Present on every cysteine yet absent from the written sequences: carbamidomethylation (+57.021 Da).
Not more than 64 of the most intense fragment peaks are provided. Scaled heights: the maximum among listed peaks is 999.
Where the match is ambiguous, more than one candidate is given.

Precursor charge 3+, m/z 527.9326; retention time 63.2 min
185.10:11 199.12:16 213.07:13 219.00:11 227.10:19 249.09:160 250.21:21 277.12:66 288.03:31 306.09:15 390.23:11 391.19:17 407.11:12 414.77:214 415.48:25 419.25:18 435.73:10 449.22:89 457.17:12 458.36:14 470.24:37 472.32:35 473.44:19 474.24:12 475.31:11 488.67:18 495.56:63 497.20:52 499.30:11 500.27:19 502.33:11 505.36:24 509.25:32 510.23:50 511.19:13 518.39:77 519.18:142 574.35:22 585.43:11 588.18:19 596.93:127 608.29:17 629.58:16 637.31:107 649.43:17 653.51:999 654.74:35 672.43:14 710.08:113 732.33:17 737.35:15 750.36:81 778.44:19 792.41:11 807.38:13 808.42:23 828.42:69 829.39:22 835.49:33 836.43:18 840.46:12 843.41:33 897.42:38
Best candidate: YLIENMEDEGIKK
Certainty: 0.98
Modified residues: none
Matched intensity: 49%
Backbone bonds with an ion: 5 of 12
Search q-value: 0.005
Protein's organism: Thermaerobacillus caldiproteolyticus
Measured neutral mass: 1580.776 Da
Interpreted peaks: 653.51 y11^2, 249.09 a2, 519.18 b4, 596.93 y10^2, 710.08 y12^2, 277.12 b2, 574.35 y5

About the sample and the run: The sample was taken from Thermaerobacillus caldiproteolyticus. Experimental condition: strain: 1A02591; material: culture supernatant (secretome); medium: casein medium (0.3% casein, 0.2% yeast extract, artificial seawater, pH 7.5); time: 12 h growth at 55°C; extract: TCA/acetone precipitated proteins, trypsin digest; genome: JAEILW000000000. Proteolysis was carried out with trypsin. The fragmentation method was CID, and the measurements were made on LTQ Orbitrap Elite. Fragments were measured at unit resolution, so match them within 0.5 m/z.